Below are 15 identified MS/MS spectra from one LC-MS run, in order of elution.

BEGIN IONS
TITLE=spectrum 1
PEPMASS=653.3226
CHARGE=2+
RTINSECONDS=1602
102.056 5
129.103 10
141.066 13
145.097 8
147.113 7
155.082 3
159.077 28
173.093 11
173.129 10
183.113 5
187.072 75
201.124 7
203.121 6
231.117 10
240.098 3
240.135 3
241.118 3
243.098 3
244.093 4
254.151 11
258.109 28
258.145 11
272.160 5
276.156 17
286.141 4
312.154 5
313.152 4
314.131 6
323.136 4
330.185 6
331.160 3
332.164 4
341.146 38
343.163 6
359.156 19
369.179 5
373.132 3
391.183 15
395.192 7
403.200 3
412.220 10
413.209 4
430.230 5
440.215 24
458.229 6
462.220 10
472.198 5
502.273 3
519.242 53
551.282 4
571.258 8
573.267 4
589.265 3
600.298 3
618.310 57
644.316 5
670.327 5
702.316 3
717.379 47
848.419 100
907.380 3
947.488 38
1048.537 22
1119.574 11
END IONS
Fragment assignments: 102.056 immonium E, 129.103 y1-H2O+, 145.097 internal AT-CO, 147.113 y1+, 155.082 internal AT-H2O, 159.077 a2+, 173.093 internal AT, 173.129 internal TV-CO, 183.113 internal TV-H2O, 187.072 b2+, 201.124 internal TV, 203.121 internal VM-CO, 231.117 internal VM, 240.098 b3-H2O+, 244.093 internal GAD, 254.151 internal ATV-H2O, 258.109 b3+, 258.145 y2-H2O+, 272.160 internal ATV, 276.156 y2+, 330.185 internal VMV, 331.160 a4+, 332.164 internal TVM, 341.146 b4-H2O+, 343.163 internal VGAD, 359.156 b4+, 373.132 internal GADE, 391.183 y3+, 403.200 internal ATVM, 430.230 a5+, 440.215 b5-H2O+, 458.229 b5+, 462.220 y4+, 519.242 y5+, 551.282 y11-H2O++, 571.258 b6-H2O+, 589.265 b6+, 600.298 y6-H2O+, 618.310 y6+, 644.316 precursor-H2O++, 670.327 b7-H2O+, 717.379 y7+, 848.419 y8+, 947.488 y9+, 1048.537 y10+, 1119.574 y11+
Candidates, best first:
* GEATVMVVGADEK 99%
Calculated mass: 1304.6282 Da | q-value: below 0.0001 | Source protein: Efflux RND transporter periplasmic adaptor subunit (GPY51_11165, A0A6L9JMP3) | Stretches of unproven order: G1-E2

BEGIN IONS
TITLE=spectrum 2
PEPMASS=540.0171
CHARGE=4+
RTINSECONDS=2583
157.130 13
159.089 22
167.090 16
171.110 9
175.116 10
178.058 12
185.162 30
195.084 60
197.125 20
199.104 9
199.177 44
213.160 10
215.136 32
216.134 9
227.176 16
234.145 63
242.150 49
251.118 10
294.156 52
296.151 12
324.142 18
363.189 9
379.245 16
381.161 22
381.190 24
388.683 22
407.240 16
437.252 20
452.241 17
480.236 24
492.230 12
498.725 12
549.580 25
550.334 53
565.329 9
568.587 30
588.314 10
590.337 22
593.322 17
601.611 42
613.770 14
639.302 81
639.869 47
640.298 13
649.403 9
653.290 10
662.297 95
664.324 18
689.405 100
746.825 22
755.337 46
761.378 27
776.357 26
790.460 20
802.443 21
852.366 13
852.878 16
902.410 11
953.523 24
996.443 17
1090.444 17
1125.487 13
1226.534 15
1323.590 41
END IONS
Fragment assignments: 167.090 internal GH-CO, 171.110 internal PT-CO, 185.162 internal IV-CO, 195.084 internal GH, 199.104 internal PT, 199.177 internal II-CO, 213.160 internal IV, 216.134 y2-H2O+, 227.176 internal II, 234.145 y2+, 242.150 b3+, 294.156 internal VGH, 296.151 internal HW-CO, 324.142 internal HW, 363.189 y3+, 381.161 internal GHW, 388.683 y6++, 407.240 internal IVGH, 480.236 internal VGHW, 492.230 y4+, 498.725 y8++, 549.580 y13+++, 568.587 y14+++, 601.611 y15+++, 613.770 y10++, 639.302 y5+, 640.298 y5+ 13C, 653.290 y11-H2O++, 662.297 y11++, 746.825 y12-NH3++, 755.337 y12++, 776.357 y6+, 996.443 y8+, 1125.487 y9+, 1226.534 y10+, 1323.590 y11+
Candidates, best first:
* GAIIVGHWPTEGYHFEESK 99%
Calculated mass: 2156.0327 Da | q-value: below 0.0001 | Source protein: Flavodoxin (fldA, A0A6L9JK12) | Stretches of unproven order: G1-I3, G12-Y13, S18-K19

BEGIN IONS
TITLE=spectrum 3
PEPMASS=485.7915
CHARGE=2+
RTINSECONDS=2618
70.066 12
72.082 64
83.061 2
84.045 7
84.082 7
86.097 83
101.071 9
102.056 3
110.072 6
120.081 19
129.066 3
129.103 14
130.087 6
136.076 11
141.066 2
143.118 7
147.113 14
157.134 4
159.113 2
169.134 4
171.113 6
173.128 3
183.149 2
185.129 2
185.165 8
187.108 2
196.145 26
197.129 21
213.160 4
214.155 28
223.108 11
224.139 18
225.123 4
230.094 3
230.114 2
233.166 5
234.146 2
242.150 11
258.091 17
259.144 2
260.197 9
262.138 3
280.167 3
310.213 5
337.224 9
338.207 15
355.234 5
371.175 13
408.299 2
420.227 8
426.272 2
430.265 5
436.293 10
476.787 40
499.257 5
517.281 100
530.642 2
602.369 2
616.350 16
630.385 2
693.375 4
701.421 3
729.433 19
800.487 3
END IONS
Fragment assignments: 70.066 immonium P, 72.082 immonium V, 84.045 immonium Q-NH3, 84.082 immonium K-NH3, 86.097 immonium L/I, 101.071 a1+, 129.103 y1-H2O+, 130.087 y1-NH3+, 147.113 y1+, 169.134 internal VP-CO, 185.165 internal LV-CO, 197.129 internal VP, 213.160 internal LV, 214.155 a2+, 224.139 b2-H2O+, 225.123 b2-NH3+, 230.094 internal PC(cam)-CO, 242.150 b2+, 258.091 internal PC(cam), 259.144 y4++, 260.197 y2+, 310.213 internal LVP, 337.224 b3-H2O+, 338.207 b3-NH3+, 355.234 b3+, 371.175 internal PC(cam)L, 420.227 y3+, 436.293 b4-H2O+, 476.787 precursor-H2O++, 517.281 y4+, 616.350 y5+, 693.375 b6-H2O+, 729.433 y6+
Candidates, best first:
* QLLVPC(cam)LK 99%
Calculated mass: 969.5681 Da | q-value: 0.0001 | Source protein: 6-phosphogluconolactonase (pgl, Q7N6R1) | Stretches of unproven order: Q1-L2

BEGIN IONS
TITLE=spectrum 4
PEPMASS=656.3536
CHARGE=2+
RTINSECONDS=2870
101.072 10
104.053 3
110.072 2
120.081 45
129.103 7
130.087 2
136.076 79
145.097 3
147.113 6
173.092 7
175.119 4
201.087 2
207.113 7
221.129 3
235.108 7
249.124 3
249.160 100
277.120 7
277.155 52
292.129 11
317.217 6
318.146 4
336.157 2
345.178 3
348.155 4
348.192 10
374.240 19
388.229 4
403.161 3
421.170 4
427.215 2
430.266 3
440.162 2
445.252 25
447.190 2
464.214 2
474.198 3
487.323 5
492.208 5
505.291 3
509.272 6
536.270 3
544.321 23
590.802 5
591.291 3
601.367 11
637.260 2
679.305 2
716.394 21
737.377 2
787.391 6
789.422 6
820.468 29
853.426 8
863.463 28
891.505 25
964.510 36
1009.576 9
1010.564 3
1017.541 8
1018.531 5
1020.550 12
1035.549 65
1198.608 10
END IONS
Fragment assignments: 120.081 immonium F, 129.103 y1-H2O+, 130.087 y1-NH3+, 136.076 immonium Y, 145.097 internal AT-CO, 147.113 y1+, 173.092 internal AT, 207.113 internal YA-CO, 221.129 internal TF-CO, 235.108 internal YA, 249.124 internal TF, 249.160 a2+, 277.155 b2+, 317.217 y3+, 318.146 internal YAT-H2O, 336.157 internal YAT, 348.192 b3+, 374.240 y4+, 487.323 y5+, 509.272 y10-H2O++, 590.802 y11-H2O++, 591.291 y11-NH3++, 601.367 y6+, 716.394 y7+, 863.463 y8+, 964.510 y9+, 1017.541 y10-H2O+, 1018.531 y10-H2O+ 13C, 1035.549 y10+, 1198.608 y11+
Candidates, best first:
* LYATFDNIGGLK 99%
Calculated mass: 1310.6871 Da | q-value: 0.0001 | Source protein: Outer membrane lipid asymmetry maintenance protein MlaD (mlaD, A0A6L9JHX6) | Stretches of unproven order: G10-L11

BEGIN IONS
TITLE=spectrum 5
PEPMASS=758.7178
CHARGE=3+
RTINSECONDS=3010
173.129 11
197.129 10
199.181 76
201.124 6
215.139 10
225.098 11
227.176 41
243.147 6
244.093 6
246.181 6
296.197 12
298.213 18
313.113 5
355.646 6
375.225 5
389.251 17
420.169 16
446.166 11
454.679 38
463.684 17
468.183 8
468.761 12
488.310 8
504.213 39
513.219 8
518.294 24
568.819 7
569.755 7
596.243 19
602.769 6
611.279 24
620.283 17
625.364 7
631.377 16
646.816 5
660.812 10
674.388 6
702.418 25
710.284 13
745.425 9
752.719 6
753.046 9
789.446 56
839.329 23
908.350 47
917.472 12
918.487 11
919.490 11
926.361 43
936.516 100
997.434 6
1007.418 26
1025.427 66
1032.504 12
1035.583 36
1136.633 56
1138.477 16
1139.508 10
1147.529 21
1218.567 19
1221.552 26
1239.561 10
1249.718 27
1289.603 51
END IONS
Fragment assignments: 173.129 internal TV-CO, 197.129 internal LT-H2O, 201.124 internal TV, 215.139 internal LT, 225.098 b2+, 243.147 internal NK, 244.093 internal NE, 355.646 b6++, 389.251 y3+, 420.169 b7++, 454.679 b8-H2O++, 463.684 b8++, 468.183 b4+, 468.761 y8++, 504.213 b9-H2O++, 513.219 b9++, 518.294 y4+, 568.819 y10++, 569.755 b10++, 596.243 b5+, 611.279 b11-H2O++, 620.283 b11++, 625.364 y11++, 631.377 y5+, 660.812 b12-H2O++, 702.418 y6+, 710.284 b6+, 752.719 precursor-H2O+++, 753.046 precursor-NH3+++, 789.446 y7+, 839.329 b7+, 908.350 b8-H2O+, 919.490 y8-NH3+, 926.361 b8+, 936.516 y8+, 997.434 a9+, 1007.418 b9-H2O+, 1025.427 b9+, 1035.583 y9+, 1136.633 y10+, 1221.552 b11-H2O+, 1239.561 b11+, 1249.718 y11+
Candidates, best first:
* HSNEQNESVLTVFSAIENKK 99%
Calculated mass: 2273.1288 Da | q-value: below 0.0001 | Source protein: Transcriptional regulator LrhA (lrhA, A0A6L9JNX2) | Stretches of unproven order: H1-S2, N3-E4, N18-K20

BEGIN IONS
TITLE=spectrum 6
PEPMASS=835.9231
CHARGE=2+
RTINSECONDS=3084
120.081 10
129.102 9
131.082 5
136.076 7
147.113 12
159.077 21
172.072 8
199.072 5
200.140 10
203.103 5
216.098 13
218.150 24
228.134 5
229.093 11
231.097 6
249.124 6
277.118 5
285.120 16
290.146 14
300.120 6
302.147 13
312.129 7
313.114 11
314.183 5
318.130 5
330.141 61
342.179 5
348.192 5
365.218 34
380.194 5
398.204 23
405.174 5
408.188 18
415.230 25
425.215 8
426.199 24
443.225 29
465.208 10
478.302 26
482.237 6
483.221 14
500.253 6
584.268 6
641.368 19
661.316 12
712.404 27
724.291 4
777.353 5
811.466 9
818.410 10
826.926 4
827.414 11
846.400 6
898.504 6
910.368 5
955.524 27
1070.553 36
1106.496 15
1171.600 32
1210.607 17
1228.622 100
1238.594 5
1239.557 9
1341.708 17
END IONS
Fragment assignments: 120.081 immonium F, 129.102 y1-H2O+, 131.082 a2+, 136.076 immonium Y, 147.113 y1+, 159.077 b2+, 172.072 internal GN, 200.140 y2-H2O+, 216.098 b3+, 218.150 y2+, 228.134 internal NL, 229.093 internal GGN, 302.147 a4+, 312.129 b4-H2O+, 313.114 b4-NH3+, 330.141 b4+, 342.179 internal GGNL, 348.192 y3-NH3+, 365.218 y3+, 415.230 a5+, 425.215 b5-H2O+, 426.199 b5-NH3+, 443.225 b5+, 478.302 y4+, 482.237 b6-H2O+, 483.221 b6-NH3+, 584.268 b7-NH3+, 641.368 y5+, 712.404 y6+, 811.466 y7+, 826.926 precursor-H2O++, 827.414 precursor-NH3++, 898.504 y8+, 955.524 y9+, 1070.553 y10+, 1171.600 y11+, 1210.607 y12-H2O+, 1228.622 y12+, 1341.708 y13+
Candidates, best first:
* TGGNLGTDGSVAYLFAK 99%
Calculated mass: 1669.8312 Da | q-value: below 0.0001 | Source protein: Probable transcriptional regulatory protein plu2109 (plu2109, Q7N550) | Stretches of unproven order: T1-G2

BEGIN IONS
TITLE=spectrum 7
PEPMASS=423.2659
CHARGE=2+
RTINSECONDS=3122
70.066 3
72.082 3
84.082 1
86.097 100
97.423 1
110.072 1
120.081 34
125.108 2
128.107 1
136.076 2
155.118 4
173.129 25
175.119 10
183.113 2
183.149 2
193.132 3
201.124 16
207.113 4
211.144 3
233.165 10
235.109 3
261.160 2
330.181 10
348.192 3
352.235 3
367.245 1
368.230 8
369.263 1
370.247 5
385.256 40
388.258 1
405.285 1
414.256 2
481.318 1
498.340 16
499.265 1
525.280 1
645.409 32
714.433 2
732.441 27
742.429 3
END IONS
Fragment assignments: 70.066 immonium P, 86.097 immonium L/I, 120.081 immonium F, 173.129 a2+, 175.119 y1+, 183.113 b2-H2O+, 183.149 internal LP-CO, 201.124 b2+, 207.113 internal SF-CO, 211.144 internal LP, 233.165 internal FL-CO, 235.109 internal SF, 261.160 internal FL, 330.181 b3-H2O+, 348.192 b3+, 367.245 y3-H2O+, 368.230 y3-NH3+, 385.256 y3+, 481.318 y4-NH3+, 498.340 y4+, 645.409 y5+, 714.433 y6-H2O+, 732.441 y6+
Candidates, best first:
* LSFLPIR 99%
Calculated mass: 844.5171 Da | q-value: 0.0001 | Source protein: Amino acid carrier protein (GPY51_05680, A0A6L9JNS4) | Stretches of unproven order: P5-I6

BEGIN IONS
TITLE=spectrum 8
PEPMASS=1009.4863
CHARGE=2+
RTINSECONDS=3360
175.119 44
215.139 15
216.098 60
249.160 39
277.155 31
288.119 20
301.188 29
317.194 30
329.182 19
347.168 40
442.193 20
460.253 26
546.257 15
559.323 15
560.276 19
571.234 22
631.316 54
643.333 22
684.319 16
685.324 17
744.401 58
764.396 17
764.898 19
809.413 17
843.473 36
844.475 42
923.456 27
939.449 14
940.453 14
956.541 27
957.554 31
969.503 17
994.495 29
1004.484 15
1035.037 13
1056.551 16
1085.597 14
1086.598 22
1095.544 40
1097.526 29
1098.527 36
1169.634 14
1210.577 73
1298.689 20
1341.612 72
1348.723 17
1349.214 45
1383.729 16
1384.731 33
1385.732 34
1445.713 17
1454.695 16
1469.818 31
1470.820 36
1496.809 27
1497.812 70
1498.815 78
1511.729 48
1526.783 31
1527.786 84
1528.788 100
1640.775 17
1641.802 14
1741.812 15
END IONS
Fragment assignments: 175.119 y1+, 249.160 a2+, 277.155 b2+, 288.119 internal TEG, 347.168 y3+, 460.253 y4+, 546.257 b5-H2O+, 559.323 y5+, 809.413 y7+, 923.456 y8+, 994.495 y9+, 1210.577 y11+, 1341.612 y12+, 1454.695 y13+, 1511.729 y14+, 1640.775 y15+, 1641.802 y15+ 13C, 1741.812 y16+
Candidates, best first:
* YLTEGLMDTANSYVIGDR 99%
Calculated mass: 2016.9463 Da | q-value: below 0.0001 | Source protein: Histidine biosynthesis bifunctional protein HisB (hisB, Q7N6I2) | Stretches of unproven order: Y1-L2, D8-T9, S12-Y13, G16-D17
Apparently also in the isolation window: SGAITTDNSRPALVIPTNEELVIAQDAAR (3+, m/z 1008.20): 216.098 b3+, 317.194 y3+, 329.182 b4+, 560.276 y5+, 631.316 y6+, 744.401 y7+, 843.473 y8+, 956.541 y9+, 1085.597 y10+, 1383.729 b14+, 1496.809 b15+, 1526.783 y14+

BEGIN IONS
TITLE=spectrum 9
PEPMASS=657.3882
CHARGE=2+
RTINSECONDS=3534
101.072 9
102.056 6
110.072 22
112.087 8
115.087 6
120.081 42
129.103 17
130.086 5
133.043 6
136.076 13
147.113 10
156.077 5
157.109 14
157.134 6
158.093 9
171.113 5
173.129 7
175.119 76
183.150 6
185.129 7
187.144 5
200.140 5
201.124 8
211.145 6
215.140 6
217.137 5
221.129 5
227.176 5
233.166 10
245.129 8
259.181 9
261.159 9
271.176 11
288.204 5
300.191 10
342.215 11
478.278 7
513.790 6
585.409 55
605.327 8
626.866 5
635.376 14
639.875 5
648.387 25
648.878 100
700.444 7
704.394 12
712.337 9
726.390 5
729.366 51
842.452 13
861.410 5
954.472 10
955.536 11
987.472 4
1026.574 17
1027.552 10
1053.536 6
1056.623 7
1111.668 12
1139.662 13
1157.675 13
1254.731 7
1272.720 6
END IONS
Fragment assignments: 112.087 immonium R-NH3, 157.109 y1-H2O+, 157.134 internal IA-CO, 158.093 y1-NH3+, 175.119 y1+, 185.129 internal IA, 227.176 internal II, 271.176 y2-NH3+, 288.204 y2+, 342.215 y3-NH3+, 478.278 b8++, 513.790 b9++, 585.409 y5+, 648.387 precursor-H2O++, 648.878 precursor-NH3++, 700.444 y6+, 712.337 b6-NH3+, 729.366 b6+, 842.452 b7+, 955.536 b8+, 1026.574 b9+, 1056.623 y9+, 1111.668 a10+, 1139.662 b10+, 1157.675 y10+
Candidates, best first:
* RTGWLDIIAIR 99%
Calculated mass: 1312.7616 Da | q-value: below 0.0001 | Source protein: Adenylosuccinate synthetase 2 (purA2, Q7MAX9) | Stretches of unproven order: G3-L5

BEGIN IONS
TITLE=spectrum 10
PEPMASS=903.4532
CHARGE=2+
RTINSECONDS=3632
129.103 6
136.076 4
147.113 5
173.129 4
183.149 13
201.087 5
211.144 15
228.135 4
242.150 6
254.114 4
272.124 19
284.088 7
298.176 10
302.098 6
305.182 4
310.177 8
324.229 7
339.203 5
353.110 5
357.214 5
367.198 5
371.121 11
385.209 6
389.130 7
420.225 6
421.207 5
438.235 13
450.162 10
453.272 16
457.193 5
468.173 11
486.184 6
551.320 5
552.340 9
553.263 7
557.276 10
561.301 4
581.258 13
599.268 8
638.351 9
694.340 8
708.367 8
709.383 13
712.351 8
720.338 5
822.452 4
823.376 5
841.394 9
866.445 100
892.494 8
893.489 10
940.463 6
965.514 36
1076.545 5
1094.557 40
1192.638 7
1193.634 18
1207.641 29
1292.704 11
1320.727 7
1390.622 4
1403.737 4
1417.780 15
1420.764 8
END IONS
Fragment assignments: 129.103 y1-H2O+, 136.076 immonium Y, 147.113 y1+, 183.149 internal PL-CO, 211.144 internal PL, 242.150 internal IQ, 284.088 b3-H2O+, 298.176 internal SPL, 302.098 b3+, 310.177 y2+, 324.229 internal PLL, 371.121 b4-H2O+, 389.130 b4+, 420.225 y3-H2O+, 421.207 y3-NH3+, 438.235 y3+, 453.272 internal PLLE, 468.173 b5-H2O+, 486.184 b5+, 551.320 y4+, 552.340 internal PLLEV, 557.276 internal PMSIQ, 581.258 b6-H2O+, 599.268 b6+, 638.351 y5+, 694.340 b7-H2O+, 712.351 b7+, 720.338 internal PMSIQY, 841.394 b8+, 866.445 y7+, 940.463 b9+, 965.514 y8+, 1076.545 y9-H2O+, 1094.557 y9+, 1207.641 y10+, 1320.727 y11+, 1417.780 y12+
Candidates, best first:
* EGDSPLLEVPMSIQYK 99%
Calculated mass: 1804.8917 Da | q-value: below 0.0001 | Source protein: Deacetylase (GPY51_15930, A0A6L9JRF8) | Stretches of unproven order: E1-D3, P10-M11
Apparently also in the isolation window: EAAIQVSNVAIFNAATGK (2+, m/z 902.48): 201.087 b2+, 272.124 b3+, 305.182 y3+, 385.209 b4+, 561.301 y6+, 708.367 y7+, 892.494 y9+, 1192.638 y12+

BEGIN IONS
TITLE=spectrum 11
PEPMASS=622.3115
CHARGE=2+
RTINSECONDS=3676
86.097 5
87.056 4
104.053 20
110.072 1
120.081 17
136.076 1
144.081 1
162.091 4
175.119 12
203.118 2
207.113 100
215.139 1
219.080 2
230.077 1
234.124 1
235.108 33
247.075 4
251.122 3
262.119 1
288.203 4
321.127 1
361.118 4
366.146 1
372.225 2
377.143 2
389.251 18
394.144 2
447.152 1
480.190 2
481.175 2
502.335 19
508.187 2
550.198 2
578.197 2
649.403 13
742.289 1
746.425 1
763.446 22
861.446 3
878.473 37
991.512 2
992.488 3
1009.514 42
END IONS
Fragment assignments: 86.097 immonium L/I, 87.056 immonium N, 104.053 immonium M, 120.081 immonium F, 175.119 y1+, 207.113 a2+, 215.139 internal IT, 219.080 internal MD-CO, 230.077 internal DN, 234.124 internal NF-CO, 235.108 b2+, 247.075 internal MD, 262.119 internal NF, 288.203 y2+, 361.118 internal MDN, 366.146 b3+, 372.225 y3-NH3+, 377.143 internal DNF, 389.251 y3+, 394.144 internal FMD, 481.175 b4+, 502.335 y4+, 508.187 internal FMDN, 578.197 b5-NH3+, 649.403 y5+, 742.289 b6+, 746.425 y6-NH3+, 763.446 y6+, 861.446 y7-NH3+, 878.473 y7+, 991.512 y8-H2O+, 992.488 y8-NH3+, 1009.514 y8+
Candidates, best first:
* SFMDNFITIR 99%
Calculated mass: 1242.6067 Da | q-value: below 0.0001 | Source protein: Uroporphyrinogen-III C-methyltransferase (hemX, A0A6L9JIF1) | Stretches of unproven order: S1-F2

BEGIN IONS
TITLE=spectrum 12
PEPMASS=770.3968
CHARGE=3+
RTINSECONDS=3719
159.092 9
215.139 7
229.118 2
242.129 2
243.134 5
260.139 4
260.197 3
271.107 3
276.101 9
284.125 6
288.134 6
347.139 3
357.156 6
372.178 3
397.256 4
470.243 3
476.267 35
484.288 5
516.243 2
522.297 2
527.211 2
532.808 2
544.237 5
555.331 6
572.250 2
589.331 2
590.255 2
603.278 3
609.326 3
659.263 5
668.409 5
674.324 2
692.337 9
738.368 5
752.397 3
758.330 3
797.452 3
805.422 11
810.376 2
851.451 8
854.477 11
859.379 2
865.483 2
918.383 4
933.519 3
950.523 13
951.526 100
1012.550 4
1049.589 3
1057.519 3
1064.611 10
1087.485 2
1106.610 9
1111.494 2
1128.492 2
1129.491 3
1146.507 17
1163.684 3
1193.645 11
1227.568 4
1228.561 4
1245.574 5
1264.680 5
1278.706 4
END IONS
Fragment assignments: 159.092 immonium W, 215.139 internal EI-CO, 229.118 internal ID, 243.134 internal EI, 260.139 a2+, 260.197 y2+, 284.125 internal PGE, 288.134 b2+, 357.156 b3-H2O+, 397.256 y3+, 470.243 b4-H2O+, 476.267 y9++, 484.288 y4+, 532.808 y10++, 555.331 y5+, 603.278 b5+, 668.409 y6+, 797.452 y7+, 854.477 y8+, 933.519 y9-H2O+, 951.526 y9+, 1064.611 y10+, 1128.492 b11-H2O+, 1129.491 b11-H2O+ 13C, 1146.507 b11+, 1163.684 y11+, 1227.568 b12-H2O+, 1228.561 b12-H2O+ 13C, 1245.574 b12+, 1278.706 y12+
Candidates, best first:
* WTSIDGSGNLDVIPGEIASHIK 99%
Calculated mass: 2308.1699 Da | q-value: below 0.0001 | Source protein: Leucyl aminopeptidase (GPY51_02070, A0A6L9JIU1) | Stretches of unproven order: W1-T2, S3-D5, G6-L10, I21-K22
Apparently also in the isolation window: SGMASGVVIESFLDK (2+, m/z 770.39): 276.101 b3+, 347.139 b4+, 522.297 y4+, 590.255 b7+, 609.326 y5+, 738.368 y6+, 851.451 y7+, 950.523 y8+, 1049.589 y9+, 1106.610 y10+, 1193.645 y11+, 1264.680 y12+

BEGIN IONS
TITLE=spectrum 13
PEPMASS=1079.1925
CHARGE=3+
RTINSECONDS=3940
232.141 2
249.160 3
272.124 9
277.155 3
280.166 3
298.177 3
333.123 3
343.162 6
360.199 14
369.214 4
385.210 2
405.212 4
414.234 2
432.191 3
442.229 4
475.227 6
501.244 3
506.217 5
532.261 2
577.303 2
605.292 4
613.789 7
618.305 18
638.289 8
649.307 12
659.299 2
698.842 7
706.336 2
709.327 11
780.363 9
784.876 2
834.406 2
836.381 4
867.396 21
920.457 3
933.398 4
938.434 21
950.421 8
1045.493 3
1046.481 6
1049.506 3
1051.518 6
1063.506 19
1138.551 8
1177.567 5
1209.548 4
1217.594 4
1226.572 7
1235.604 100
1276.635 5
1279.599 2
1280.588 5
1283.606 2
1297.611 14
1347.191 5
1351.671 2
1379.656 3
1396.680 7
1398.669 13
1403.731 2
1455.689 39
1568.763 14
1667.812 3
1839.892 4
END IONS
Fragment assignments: 232.141 y2+, 249.160 a2+, 272.124 internal VGD, 277.155 b2+, 280.166 internal PSL-H2O, 298.177 internal PSL, 343.162 internal AVGD, 360.199 y3+, 369.214 internal PSLA, 385.210 internal GDVI, 405.212 b3+, 475.227 y4+, 618.305 y12++, 638.289 y5+, 709.327 y6+, 780.363 y7+, 836.381 b7+, 867.396 y8+, 920.457 y18++, 933.398 b8-NH3+, 938.434 y9+, 950.421 b8+, 1045.493 b9-H2O+, 1046.481 b9-NH3+, 1051.518 y10+, 1063.506 b9+, 1138.551 y11+, 1209.548 b10-NH3+, 1217.594 y12-H2O+, 1226.572 b10+, 1235.604 y12+, 1279.599 b11-H2O+, 1280.588 b11-NH3+, 1297.611 b11+, 1379.656 b12-NH3+, 1396.680 b12+, 1398.669 y13+, 1455.689 y14+, 1839.892 y18+
Candidates, best first:
* IYQTSNENIYAVGDVIGYPSLASAAYDQGR 99%
Calculated mass: 3234.5469 Da | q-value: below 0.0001 | Source protein: Soluble pyridine nucleotide transhydrogenase (sthA, Q7MBG9) | Stretches of unproven order: I1-Y2, T4-E7, G13-I16, G29-R30

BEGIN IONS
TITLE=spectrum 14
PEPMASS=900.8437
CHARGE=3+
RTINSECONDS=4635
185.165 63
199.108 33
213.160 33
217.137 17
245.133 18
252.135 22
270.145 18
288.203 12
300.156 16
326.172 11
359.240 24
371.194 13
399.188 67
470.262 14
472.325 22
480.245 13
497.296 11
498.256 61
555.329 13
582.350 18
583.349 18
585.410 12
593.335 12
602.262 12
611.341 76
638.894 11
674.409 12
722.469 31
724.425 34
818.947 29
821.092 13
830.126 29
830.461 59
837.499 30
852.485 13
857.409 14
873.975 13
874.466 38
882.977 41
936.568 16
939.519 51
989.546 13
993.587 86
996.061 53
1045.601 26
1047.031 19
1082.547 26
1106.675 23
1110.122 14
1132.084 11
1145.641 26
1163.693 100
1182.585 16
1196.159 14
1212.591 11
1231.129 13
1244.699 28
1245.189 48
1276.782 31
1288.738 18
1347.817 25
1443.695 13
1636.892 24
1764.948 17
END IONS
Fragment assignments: 185.165 a2+, 199.108 internal PT, 213.160 b2+, 252.135 internal PTA-H2O, 270.145 internal PTA, 288.203 y2+, 300.156 internal AEV, 359.240 y3+, 371.194 internal EALG, 399.188 internal PTAE, 472.325 y4+, 497.296 y9++, 498.256 internal PTAEV, 582.350 y11++, 583.349 a6+, 585.410 y5+, 593.335 b6-H2O+, 611.341 b6+, 638.894 y12++, 674.409 y13++, 722.469 y6+, 818.947 y15++, 830.126 y23+++, 830.461 y23+++ 13C, 837.499 y7+, 873.975 y16-H2O++, 874.466 y16-NH3++, 882.977 y16++, 936.568 b9+, 939.519 y17++, 993.587 y9+, 996.061 y18++, 1045.601 y19++, 1106.675 y10+, 1110.122 y20++, 1145.641 y21++, 1163.693 y11+, 1196.159 y22++, 1244.699 y23++, 1245.189 y23++ 13C, 1276.782 y12+, 1347.817 y13+, 1636.892 y15+, 1764.948 b17+
Candidates, best first:
* VLPTAEVLIQC(cam)EALGLGVDHIIALR 99%
Calculated mass: 2699.5044 Da | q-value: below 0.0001 | Source protein: Cobalt-precorrin-6A reductase (GPY51_10615, A0A6L9JJF3) | Stretches of unproven order: V1-L2, C11-E12, L24-R25

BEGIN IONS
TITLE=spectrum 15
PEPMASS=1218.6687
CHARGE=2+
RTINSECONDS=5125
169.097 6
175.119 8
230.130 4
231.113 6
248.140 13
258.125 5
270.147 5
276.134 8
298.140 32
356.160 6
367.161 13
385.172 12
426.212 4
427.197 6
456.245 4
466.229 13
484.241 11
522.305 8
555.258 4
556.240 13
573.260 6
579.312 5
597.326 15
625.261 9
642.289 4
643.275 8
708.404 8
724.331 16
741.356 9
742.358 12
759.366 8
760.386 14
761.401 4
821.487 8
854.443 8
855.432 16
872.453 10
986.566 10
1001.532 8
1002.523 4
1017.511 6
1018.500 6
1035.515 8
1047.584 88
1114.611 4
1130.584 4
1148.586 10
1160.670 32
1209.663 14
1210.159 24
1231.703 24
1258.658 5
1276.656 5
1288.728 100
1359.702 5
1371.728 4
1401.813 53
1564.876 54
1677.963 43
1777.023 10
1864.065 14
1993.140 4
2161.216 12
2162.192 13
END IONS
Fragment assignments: 169.097 internal PA, 175.119 y1+, 248.140 a2+, 258.125 b2-H2O+, 276.134 b2+, 298.140 internal PAE, 356.160 b3-NH3+, 385.172 internal PAES, 426.212 b4-H2O+, 427.197 b4-NH3+, 484.241 internal PAESV, 522.305 y4+, 555.258 b5-H2O+, 556.240 b5-NH3+, 573.260 b5+, 597.326 internal PAESVL, 642.289 b6-H2O+, 643.275 b6-NH3+, 708.404 y6+, 741.356 b7-H2O+, 759.366 b7+, 821.487 y7+, 854.443 b8-H2O+, 855.432 b8-NH3+, 872.453 b8+, 1017.511 b9-H2O+, 1018.500 b9-NH3+, 1035.515 b9+, 1047.584 y9+, 1130.584 b10-H2O+, 1148.586 b10+, 1160.670 y10+, 1209.663 precursor-H2O++, 1210.159 precursor-NH3++, 1231.703 y11+, 1258.658 b12-H2O+, 1276.656 b12+, 1288.728 y12+, 1371.728 b13-H2O+, 1401.813 y13+, 1564.876 y14+, 1677.963 y15+, 1777.023 y16+, 1864.065 y17+, 2161.216 y20+, 2162.192 y20+ 13C
Candidates, best first:
* QFPAESVLYLGALPELSVSFLR 99%
Calculated mass: 2435.3100 Da | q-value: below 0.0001 | Source protein: Catabolite repressor/activator (cra, A0A6L9JHL9) | Stretches of unproven order: Q1-F2, P3-E5, P14-E15, S17-V18, S19-L21

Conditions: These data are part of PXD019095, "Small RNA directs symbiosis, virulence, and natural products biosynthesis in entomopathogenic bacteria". Derived from Photorhabdus laumondii. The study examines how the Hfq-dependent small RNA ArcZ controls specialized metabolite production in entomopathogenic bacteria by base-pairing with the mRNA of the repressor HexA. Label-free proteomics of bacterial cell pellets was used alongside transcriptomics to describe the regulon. Protein digestion was performed with trypsin. The mass spectrometer was Q Exactive.